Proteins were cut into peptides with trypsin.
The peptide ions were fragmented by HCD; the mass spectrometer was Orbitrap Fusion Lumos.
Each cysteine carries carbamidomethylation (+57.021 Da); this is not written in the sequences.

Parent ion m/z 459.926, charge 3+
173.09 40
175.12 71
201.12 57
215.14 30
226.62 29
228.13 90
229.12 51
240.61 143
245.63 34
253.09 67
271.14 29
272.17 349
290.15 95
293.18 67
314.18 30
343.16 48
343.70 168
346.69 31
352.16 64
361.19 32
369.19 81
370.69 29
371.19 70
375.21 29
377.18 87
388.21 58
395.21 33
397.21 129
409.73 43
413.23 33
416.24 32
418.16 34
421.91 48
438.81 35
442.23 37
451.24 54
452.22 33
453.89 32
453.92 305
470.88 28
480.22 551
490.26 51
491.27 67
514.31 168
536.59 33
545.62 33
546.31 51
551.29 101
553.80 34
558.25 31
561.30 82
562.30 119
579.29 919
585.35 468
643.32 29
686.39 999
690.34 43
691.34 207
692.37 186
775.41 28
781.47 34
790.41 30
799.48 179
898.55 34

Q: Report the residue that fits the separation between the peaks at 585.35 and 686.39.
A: Gap 101.04: threonine (T), residue mass 101.05.

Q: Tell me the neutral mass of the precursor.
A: 1376.756 Da, which is the difference m/z − 1.00728 multiplied by 3.

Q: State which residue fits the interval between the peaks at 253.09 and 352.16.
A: The step is 99.07; valine (V) has residue mass 99.07 and matches it.

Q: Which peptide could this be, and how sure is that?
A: HDVQVLTAK(gg)PR
Reliability: confident, 99%

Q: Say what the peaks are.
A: 173.09 [int. TA], 175.12 [y1], 215.14 [int. LT], 228.13 [int. VQ], 240.61 [b4++], 253.09 [b2], 272.17 [y2], 290.15 [b5++], 293.18 [y4++], 314.18 [int. AK(gg)], 343.16 [int. DVQ], 343.70 [y5++], 346.69 [b6++], 352.16 [b3], 388.21 [b7-H2O++], 397.21 [b7++], 442.23 [int. DVQV], 452.22 [a4], 453.92 [precursor-H2O+++], 480.22 [b4], 514.31 [y3], 551.29 [a5], 553.80 [b9++], 579.29 [b5], 585.35 [y4], 686.39 [y5], 692.37 [b6], 775.41 [b7-H2O], 781.47 [y6-H2O], 799.48 [y6], 898.55 [y7]

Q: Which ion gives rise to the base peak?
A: Assignment for m/z 686.39: y5, i.e. the last 5 residues (TAKPR), charge 1+.